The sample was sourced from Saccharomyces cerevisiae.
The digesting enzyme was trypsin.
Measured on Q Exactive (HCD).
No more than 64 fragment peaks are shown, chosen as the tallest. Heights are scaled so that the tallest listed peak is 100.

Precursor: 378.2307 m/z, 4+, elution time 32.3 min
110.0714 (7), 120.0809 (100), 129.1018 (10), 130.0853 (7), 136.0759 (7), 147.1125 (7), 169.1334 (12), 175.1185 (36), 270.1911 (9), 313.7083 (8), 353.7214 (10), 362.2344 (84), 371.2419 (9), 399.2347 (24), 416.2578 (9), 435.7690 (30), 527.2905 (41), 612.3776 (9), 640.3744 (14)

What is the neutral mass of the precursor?
Take the m/z, subtract 1.00728, multiply what remains by 4, and you get 1508.894 Da.

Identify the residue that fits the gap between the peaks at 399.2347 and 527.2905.
Gap of 128.0558 observed, consistent with residue mass 128.0586 for glutamine (Q).

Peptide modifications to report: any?
Negative.

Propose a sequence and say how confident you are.
1. RIEQLFPVRPVR (prob. 99%)

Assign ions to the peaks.
120.0809 (immonium F); 175.1185 (y(1)); 270.1911 (b(2)); 313.7083 (y(5)(2+)); 353.7214 (y(6)-17(2+)); 362.2344 (y(6)(2+)); 371.2419 (y(3)); 399.2347 (b(3)); 435.7690 (y(7)(2+)); 527.2905 (b(4)); 612.3776 (a(5)); 640.3744 (b(5))

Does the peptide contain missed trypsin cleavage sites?
1 altogether: after R1.

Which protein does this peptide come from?
DNA-directed RNA polymerase III subunit RPC4 (RPC53, P25441), residues 195 to 206.